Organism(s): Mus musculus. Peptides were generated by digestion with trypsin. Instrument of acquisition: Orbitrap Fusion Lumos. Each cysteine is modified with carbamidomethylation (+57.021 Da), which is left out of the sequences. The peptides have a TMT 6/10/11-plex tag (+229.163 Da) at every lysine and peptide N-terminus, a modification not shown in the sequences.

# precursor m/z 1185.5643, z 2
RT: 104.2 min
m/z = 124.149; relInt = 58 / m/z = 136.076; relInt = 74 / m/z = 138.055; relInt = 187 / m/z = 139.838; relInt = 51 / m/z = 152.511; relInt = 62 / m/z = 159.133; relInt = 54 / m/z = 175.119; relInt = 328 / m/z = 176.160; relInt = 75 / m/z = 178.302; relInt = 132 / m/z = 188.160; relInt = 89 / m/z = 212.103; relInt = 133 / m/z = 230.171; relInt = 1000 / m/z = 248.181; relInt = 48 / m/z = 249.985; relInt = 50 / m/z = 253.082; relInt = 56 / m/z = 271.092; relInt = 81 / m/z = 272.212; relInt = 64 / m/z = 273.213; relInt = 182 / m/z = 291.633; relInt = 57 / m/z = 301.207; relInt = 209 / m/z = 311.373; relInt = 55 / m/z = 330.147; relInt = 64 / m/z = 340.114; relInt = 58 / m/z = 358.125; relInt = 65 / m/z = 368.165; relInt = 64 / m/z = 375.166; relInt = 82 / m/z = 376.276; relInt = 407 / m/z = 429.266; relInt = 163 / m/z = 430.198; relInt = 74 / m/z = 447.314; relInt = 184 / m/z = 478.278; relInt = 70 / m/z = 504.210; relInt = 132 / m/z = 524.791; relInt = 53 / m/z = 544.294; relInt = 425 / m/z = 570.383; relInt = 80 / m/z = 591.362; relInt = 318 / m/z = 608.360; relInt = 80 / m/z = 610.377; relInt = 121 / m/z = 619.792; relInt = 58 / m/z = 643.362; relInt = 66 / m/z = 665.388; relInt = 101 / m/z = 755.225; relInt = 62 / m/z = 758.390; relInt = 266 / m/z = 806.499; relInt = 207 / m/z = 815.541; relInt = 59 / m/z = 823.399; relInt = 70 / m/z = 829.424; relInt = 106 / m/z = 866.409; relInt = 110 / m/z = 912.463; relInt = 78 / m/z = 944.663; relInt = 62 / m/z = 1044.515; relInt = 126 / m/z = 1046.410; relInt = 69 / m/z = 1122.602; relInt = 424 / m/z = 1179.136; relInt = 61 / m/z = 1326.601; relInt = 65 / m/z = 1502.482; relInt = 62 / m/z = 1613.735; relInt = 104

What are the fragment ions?
175.119  y1 +R
823.399  y6
1326.601  y10
301.207  b1 +A
429.266  b2 +Q
544.294  b3 +D
643.362  b4 +V
758.390  b5 +D
829.424  b6 +A
1044.515  b8 +TN
912.463  b7-H2O
273.213  a1
375.166  internal PNY
504.210  internal PNYE
136.076  Imm-Y
230.171  cleaved tag

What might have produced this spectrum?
{"AQDVDATNPNYEIMCMIR": "high"}

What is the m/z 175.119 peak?
The peak at m/z 175.119 is assigned to y1, which represents the last residue (R), charge 1+.

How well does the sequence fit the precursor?
Computed m/z 1185.5581, giving +5.2 ppm error.